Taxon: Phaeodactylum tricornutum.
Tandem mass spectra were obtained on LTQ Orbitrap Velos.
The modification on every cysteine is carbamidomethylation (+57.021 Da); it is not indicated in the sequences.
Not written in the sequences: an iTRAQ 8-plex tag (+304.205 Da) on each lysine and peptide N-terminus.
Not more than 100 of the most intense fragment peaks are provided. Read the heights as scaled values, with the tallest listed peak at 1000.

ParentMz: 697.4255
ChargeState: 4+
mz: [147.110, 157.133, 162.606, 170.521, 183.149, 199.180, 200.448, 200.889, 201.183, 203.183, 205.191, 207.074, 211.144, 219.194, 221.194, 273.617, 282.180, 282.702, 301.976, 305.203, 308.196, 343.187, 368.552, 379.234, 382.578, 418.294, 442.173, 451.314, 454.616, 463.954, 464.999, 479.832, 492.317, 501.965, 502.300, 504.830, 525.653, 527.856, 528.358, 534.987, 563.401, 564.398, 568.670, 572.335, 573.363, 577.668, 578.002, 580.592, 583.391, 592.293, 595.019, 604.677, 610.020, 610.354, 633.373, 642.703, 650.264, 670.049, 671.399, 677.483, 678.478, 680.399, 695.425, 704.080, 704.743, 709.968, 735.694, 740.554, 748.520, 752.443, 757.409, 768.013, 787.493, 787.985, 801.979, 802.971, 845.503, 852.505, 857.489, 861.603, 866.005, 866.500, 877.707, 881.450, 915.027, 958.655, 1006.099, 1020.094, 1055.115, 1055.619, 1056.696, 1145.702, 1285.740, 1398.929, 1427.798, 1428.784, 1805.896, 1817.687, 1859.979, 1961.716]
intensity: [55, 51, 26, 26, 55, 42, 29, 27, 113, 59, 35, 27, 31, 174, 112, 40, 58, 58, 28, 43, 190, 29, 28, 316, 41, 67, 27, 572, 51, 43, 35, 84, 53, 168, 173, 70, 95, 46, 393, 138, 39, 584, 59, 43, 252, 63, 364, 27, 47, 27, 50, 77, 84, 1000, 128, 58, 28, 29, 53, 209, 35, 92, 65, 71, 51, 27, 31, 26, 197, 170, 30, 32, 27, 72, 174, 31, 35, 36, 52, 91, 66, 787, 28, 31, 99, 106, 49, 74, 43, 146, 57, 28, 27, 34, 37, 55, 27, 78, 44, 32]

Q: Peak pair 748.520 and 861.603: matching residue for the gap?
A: The observed gap, 113.083, agrees with the residue mass of leucine or isoleucine (L/I), 113.084.

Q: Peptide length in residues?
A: It contains 17 residues.

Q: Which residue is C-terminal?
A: That is lysine (K).

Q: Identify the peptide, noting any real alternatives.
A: LTGKHPFNVEPPLAILK
Probability correct: 99%

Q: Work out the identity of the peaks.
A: {"451.314": "y1", "564.398": "y2", "282.702": "y2^2+", "677.483": "y3", "748.520": "y4", "861.603": "y5", "958.655": "y6", "479.832": "y6^2+", "528.358": "y7^2+", "418.294": "b1", "504.830": "b4^2+", "573.363": "b5^2+", "382.578": "b5^3+", "695.425": "b7^2+", "463.954": "b7^3+", "752.443": "b8^2+", "501.965": "b8^3+", "801.979": "b9^2+", "534.987": "b9^3+", "866.500": "b10^2+", "578.002": "b10^3+", "915.027": "b11^2+", "610.354": "b11^3+", "642.703": "b12^3+", "1020.094": "b13^2+", "680.399": "b13^3+", "1055.619": "b14^2+", "704.080": "b14^3+", "857.489": "b10-H2O^2+", "183.149": "int(PL-CO)", "211.144": "int(PL)", "282.180": "int(PLA)", "308.196": "int(PPL)", "379.234": "int(PPLA)", "492.317": "int(PPLAI)", "502.300": "b8^3+ isotope", "678.478": "y3 isotope"}

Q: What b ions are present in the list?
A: b1, b4, b5, b7, b8, b9, b10, b11, b12, b13 and b14.

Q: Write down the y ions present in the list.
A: y1, y2, y3, y4, y5, y6 and y7.

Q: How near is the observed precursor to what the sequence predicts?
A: The m/z should be 697.4319 in theory, so the error is -9.2 ppm.

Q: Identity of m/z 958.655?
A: Assignment for m/z 958.655: y6, i.e. the last 6 residues (PLAILK), charge 1+.